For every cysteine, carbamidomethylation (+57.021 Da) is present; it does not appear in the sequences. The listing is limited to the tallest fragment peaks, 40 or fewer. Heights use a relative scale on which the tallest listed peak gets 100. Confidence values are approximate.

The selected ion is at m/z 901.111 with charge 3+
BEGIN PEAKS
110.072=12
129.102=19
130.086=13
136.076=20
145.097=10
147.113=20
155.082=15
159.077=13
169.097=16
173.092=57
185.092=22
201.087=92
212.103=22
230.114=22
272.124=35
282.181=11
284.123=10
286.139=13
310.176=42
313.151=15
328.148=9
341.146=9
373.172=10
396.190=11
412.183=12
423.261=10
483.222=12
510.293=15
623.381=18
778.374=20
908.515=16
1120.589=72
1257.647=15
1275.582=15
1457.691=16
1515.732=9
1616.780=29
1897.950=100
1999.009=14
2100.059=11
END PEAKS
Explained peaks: y1 +K (147.113); y2 +Y (310.176); y3 +L (423.261); y4 +S (510.293); y5 +L (623.381); y8 +GLD (908.515); y10 +PD (1120.589); y11 +H (1257.647); y13 +EE (1515.732); y14 +T (1616.780); y17 +PAL (1897.950); y18 +T (1999.009); y19 +T (2100.059); b2 +AE (201.087); b3 +A (272.124); b4 +T (373.172); y1-H2O (129.102); y1-NH3 (130.086); b5-H2O (412.183); b6-H2O (483.222); a2 (173.092); TG internal (159.077); PA internal (169.097); ATG-H2O internal (212.103); ATG internal (230.114); PAL internal (282.181); DGL internal (286.139); immonium H (110.072); immonium Y (136.076)
Peptide matches:
#1 AEATGATTTPALTEEHPDGLDLSLYK	0.99
Modifications: none; Elemental formula: C117H185N29O44; Intensity explained: 83%; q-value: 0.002; Precursor neutral mass: 2700.311 Da; Peptide ends: one end was not made by the enzyme

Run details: The study's record names Spodoptera frugiperda and Trichoplusia ni. Sample conditions: strain: Sf21; material: cells; extract: tryptic peptides, high pH reversed-phase prefractionated; method: MaxQuant Andromeda peak list, HCD FTMS. The protease here was trypsin. Fragment peaks have been charge-reduced to 1+ wherever their charge could be determined.